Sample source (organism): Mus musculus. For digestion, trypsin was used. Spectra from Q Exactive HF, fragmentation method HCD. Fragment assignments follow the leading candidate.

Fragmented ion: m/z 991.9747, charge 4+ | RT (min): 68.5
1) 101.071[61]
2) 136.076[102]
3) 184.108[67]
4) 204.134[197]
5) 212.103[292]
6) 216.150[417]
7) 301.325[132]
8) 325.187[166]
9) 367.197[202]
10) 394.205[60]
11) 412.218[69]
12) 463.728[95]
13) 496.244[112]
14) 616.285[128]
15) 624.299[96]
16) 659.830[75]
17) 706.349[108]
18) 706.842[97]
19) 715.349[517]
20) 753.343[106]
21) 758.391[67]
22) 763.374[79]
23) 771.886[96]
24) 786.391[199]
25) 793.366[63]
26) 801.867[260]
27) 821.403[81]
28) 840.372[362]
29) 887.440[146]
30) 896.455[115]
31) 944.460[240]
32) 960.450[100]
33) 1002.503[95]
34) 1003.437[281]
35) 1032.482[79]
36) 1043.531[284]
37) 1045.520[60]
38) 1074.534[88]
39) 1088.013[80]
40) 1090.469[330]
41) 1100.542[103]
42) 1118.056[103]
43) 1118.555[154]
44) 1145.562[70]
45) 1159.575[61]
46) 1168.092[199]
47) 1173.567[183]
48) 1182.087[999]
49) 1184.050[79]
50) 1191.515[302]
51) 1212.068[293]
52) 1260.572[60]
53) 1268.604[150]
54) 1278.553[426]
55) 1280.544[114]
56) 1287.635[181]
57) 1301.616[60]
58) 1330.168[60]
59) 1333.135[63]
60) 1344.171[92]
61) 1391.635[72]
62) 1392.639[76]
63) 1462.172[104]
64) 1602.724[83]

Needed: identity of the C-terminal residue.
The residue is lysine (K).

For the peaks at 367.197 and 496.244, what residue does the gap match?
Gap 129.047: glutamate (E), residue mass 129.043.

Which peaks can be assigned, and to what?
101.071 [imm. Q], 136.076 [imm. Y], 184.108 [PN-CO internal], 204.134 [y2], 212.103 [PN internal], 325.187 [PNL internal], 367.197 [y3], 412.218 [PNLS internal], 463.728 [b9-H2O²⁺], 496.244 [y4], 616.285 [b5], 624.299 [y5], 706.349 [b14-H2O²⁺], 706.842 [b14-NH3²⁺], 715.349 [b6], 753.343 [y6], 763.374 [b15-NH3²⁺], 771.886 [b15²⁺], 786.391 [b7], 801.867 [y14²⁺], 840.372 [y7], 887.440 [b8], 896.455 [b26³⁺], 944.460 [b9], 1002.503 [b19²⁺], 1003.437 [y8], 1043.531 [b10], 1074.534 [b21²⁺], 1088.013 [y20²⁺], 1090.469 [y9], 1100.542 [b11], 1118.056 [b22²⁺], 1118.555 [b22²⁺+i], 1173.567 [b23-NH3²⁺], 1182.087 [b23²⁺], 1191.515 [y10], 1212.068 [y22²⁺], 1268.604 [y23²⁺], 1278.553 [y11], 1287.635 [b25²⁺], 1301.616 [b13], 1344.171 [b26²⁺], 1391.635 [y12], 1392.639 [y12+i], 1602.724 [y14]

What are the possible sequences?
1. ERMAQVATGVGSNQITFGRGSSQPNLSTSYSEQEYGK	secure, 99%

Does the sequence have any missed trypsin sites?
missed=2; after R2 and R19.

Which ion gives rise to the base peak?
The annotation at m/z 1182.087 is b23²⁺, which stands for the first 23 residues (ERMAQVATGVGSNQITFGRGSSQ), charge 2+.

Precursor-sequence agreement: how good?
The expected m/z is 991.9737, making the error +1.0 ppm.